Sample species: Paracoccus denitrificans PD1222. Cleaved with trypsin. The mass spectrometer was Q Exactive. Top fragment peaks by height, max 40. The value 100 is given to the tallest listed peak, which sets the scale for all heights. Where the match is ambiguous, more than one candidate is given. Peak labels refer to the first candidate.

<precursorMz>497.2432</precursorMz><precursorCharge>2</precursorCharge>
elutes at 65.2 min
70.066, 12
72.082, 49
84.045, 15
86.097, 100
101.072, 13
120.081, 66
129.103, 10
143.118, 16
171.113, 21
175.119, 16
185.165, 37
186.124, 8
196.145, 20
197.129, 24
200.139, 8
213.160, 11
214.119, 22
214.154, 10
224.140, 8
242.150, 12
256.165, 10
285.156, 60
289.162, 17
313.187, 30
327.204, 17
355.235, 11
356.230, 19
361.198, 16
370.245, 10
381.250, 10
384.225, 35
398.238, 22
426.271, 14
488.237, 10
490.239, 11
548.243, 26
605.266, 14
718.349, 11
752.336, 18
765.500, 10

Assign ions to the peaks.
immonium E-H2O = 84.045, immonium L/I = 86.097, a1+ = 101.072, immonium F = 120.081, y1+ = 175.119, a2+ = 214.154, b2-H2O+ = 224.140, b2+ = 242.150, y2+ = 361.198, prec-H2O++ = 488.237, y3+ = 490.239, y4+ = 605.266, y5+ = 752.336

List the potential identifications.
QLFDEWR
Est. probability: 99%

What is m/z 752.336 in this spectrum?
The peak at m/z 752.336 is assigned to y5+, which represents the last 5 residues (FDEWR), charge 1+.